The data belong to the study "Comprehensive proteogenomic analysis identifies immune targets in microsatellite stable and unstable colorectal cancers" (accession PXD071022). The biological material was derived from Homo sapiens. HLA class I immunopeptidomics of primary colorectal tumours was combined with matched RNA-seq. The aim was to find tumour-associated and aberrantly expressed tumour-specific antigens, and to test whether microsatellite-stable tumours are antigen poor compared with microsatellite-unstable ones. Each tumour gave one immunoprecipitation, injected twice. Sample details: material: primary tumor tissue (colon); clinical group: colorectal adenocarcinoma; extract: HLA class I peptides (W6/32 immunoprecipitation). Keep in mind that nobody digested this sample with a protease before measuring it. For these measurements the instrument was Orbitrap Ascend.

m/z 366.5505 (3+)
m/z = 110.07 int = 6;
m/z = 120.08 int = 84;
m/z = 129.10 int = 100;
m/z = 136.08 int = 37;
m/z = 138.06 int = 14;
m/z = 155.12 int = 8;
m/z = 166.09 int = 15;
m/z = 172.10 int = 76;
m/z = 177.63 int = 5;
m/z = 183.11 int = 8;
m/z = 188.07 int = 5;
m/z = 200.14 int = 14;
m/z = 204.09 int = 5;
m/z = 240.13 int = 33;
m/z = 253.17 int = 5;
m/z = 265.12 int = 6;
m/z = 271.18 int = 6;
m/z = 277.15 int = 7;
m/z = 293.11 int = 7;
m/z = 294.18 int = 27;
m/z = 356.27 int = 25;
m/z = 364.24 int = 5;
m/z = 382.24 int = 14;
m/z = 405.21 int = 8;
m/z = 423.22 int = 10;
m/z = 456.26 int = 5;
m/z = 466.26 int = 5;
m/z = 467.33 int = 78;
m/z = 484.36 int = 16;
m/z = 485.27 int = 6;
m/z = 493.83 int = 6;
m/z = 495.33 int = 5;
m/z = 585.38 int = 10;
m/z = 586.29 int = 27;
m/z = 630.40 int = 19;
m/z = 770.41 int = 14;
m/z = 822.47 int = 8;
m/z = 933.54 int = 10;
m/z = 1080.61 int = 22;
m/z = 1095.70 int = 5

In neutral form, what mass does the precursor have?
The value is 1096.630 Da, the product of (m/z − 1.00728) and 3.

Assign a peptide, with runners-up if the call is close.
KAKAIYEKF
Chance of being right: 0.99
Alternatives: nothing close

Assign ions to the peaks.
120.08 -> immonium F | 136.08 -> immonium Y | 166.09 -> y1 | 183.11 -> b2-NH3 | 200.14 -> b2 | 271.18 -> internal AKA | 277.15 -> y2-NH3 | 294.18 -> y2 | 382.24 -> b4-NH3 | 405.21 -> y3-H2O | 423.22 -> y3 | 485.27 -> y8++ | 495.33 -> b5-NH3 | 586.29 -> y4 | 770.41 -> y6

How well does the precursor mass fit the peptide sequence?
Computed m/z 366.5500, giving +1.4 ppm error.

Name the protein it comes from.
Regulator of G-protein signaling 18 (RGS18, Q9NS28), residues 134 to 142.

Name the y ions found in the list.
y1, y2, y3, y4, y6 and y8.